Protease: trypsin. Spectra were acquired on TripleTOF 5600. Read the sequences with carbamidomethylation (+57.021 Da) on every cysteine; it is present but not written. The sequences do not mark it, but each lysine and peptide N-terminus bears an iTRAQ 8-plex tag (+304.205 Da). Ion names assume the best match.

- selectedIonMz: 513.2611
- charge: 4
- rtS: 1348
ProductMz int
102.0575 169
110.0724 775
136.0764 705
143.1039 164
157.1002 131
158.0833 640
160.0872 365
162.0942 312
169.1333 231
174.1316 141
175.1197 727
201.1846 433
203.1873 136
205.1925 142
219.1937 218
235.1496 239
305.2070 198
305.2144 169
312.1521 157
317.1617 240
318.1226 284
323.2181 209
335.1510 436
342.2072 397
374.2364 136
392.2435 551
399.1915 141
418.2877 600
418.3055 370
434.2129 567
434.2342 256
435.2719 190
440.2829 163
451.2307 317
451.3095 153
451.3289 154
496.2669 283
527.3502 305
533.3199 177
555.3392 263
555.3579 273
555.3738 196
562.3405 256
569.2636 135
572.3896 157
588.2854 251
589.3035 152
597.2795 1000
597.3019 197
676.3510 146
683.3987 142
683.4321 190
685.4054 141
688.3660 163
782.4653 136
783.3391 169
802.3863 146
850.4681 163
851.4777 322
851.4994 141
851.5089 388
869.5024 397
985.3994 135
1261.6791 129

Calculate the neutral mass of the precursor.
With 1.00728 as the proton mass, (m/z − 1.00728) × 4 = 2049.015 Da.

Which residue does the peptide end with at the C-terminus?
It is arginine (R).

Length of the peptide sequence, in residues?
A total of 15 residues.

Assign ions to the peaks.
175.12 y1 +R; 335.15 y2 +C; 434.21 y3 +V; 597.28 y4 +Y; 783.34 y6 +GE; 985.40 y8 +DS; 555.36 b2 +LH; 342.21 b3++ +Q; 869.50 b5 +VS; 533.32 b7++ +PV; 318.12 y2-NH3; 851.50 b5-H2O; 527.35 a2; 312.15 internal PVD; 110.07 imm. H; 136.08 imm. Y

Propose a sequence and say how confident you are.
1. LHQVSPVDSGEYVCR - high

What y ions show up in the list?
y1, y2, y3, y4, y6 and y8.

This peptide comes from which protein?
Heparan sulfate proteoglycan 2 (HSPG2, A0ABI8AJX6), residues 2422 to 2436.

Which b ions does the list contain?
b2, b3, b5 and b7.